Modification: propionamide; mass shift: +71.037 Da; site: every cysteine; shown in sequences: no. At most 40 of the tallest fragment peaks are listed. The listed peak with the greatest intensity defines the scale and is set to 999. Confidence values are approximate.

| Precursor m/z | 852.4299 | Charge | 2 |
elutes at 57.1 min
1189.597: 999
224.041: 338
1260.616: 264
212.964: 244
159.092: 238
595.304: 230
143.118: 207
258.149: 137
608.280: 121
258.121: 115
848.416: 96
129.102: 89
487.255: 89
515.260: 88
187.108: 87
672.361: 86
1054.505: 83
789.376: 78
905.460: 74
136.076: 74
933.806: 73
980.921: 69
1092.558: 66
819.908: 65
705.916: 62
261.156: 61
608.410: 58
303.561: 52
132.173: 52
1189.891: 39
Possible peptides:
#1 SVAWAPSGNLLATCSR (strong)
PTMs: only the fixed ones
Formula: C73H118N22O23S
Intensity explained: 48%
Bond coverage: 5 of 15
Neutral mass: 1702.845 Da
Order not shown by the fragments: S1-V2, W4-A5, S7-L11, A12-R16
Fragment assignments:
| m/z | ion |
|---|---|
| 159.092 | imm(W) |
| 187.108 | b2 |
| 258.121 | AW internal |
| 258.149 | b3 |
| 515.260 | b5 |
| 595.304 | y11++ |
| 608.280 | y5 |
| 1092.558 | y10 |
| 1189.597 | y11 |

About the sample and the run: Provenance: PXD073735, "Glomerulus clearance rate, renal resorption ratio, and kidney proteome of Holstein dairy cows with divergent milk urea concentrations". The biological material was derived from Bos taurus. Conditions of this sample: strain: German Holstein; material: kidney cortex and medulla; medium: total mixed ration, 15% crude protein. The peptides result from digestion with trypsin. Instrument | Q Exactive HF.